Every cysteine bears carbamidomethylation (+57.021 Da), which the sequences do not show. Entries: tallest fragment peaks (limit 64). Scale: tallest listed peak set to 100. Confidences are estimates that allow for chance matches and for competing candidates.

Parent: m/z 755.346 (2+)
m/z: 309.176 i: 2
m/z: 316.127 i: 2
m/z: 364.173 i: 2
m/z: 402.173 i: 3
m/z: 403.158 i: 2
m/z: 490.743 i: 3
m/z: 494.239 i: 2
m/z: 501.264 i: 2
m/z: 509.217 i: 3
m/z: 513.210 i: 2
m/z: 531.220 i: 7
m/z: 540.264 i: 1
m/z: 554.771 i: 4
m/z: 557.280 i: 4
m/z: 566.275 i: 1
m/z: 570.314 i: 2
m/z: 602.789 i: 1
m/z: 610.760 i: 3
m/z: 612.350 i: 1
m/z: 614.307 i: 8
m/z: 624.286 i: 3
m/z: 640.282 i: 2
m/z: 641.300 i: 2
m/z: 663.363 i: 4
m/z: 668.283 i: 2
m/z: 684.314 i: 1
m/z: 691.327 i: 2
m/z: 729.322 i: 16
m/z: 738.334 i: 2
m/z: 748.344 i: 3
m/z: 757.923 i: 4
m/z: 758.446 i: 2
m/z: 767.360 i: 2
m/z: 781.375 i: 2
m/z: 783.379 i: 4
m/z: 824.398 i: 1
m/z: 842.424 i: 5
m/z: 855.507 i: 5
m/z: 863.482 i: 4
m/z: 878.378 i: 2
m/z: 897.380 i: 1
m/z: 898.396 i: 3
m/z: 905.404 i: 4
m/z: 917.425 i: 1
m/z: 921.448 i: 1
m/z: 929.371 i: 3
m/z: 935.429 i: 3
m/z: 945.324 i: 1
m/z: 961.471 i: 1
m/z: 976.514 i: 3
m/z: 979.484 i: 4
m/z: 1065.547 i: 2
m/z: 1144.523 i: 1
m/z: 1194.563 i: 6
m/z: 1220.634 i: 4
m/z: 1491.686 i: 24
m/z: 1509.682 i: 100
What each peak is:
* 557.280 = y5
* 614.307 = y6
* 729.322 = y7
* 842.424 = y8
* 979.484 = y9
* 1194.563 = y11
* 316.127 = b2
* 403.158 = b3
* 531.220 = b4
* 668.283 = b5
* 781.375 = b6
* 824.398 = y8-H2O
* 961.471 = y9-H2O
* 513.210 = b4-H2O
* 878.378 = b7-H2O
* 640.282 = a5
* 1509.682 = p
* 494.239 = internal QHIN[Deamidated]
Call: EWSQHIN[Deamidated]GASHSR
Confidence: 99%
Other candidates: n/a
Molecular formula: C63H92N22O22; Calculated monoisotopic mass: 1508.6757 Da; Measured neutral mass: 1508.677 Da

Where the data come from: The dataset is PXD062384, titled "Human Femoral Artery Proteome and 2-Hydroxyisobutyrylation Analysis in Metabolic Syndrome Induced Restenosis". This one is from Homo sapiens. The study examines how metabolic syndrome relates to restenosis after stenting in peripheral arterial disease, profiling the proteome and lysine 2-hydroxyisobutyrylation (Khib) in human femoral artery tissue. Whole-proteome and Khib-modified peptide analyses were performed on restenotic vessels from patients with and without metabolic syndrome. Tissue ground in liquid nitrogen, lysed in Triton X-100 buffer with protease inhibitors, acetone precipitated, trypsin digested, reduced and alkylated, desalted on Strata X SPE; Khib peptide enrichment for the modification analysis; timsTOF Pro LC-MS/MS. Proteins were cut into peptides with trypsin. MS/MS acquired on timsTOF Pro. Note that fragments of known charge are reported as if singly charged.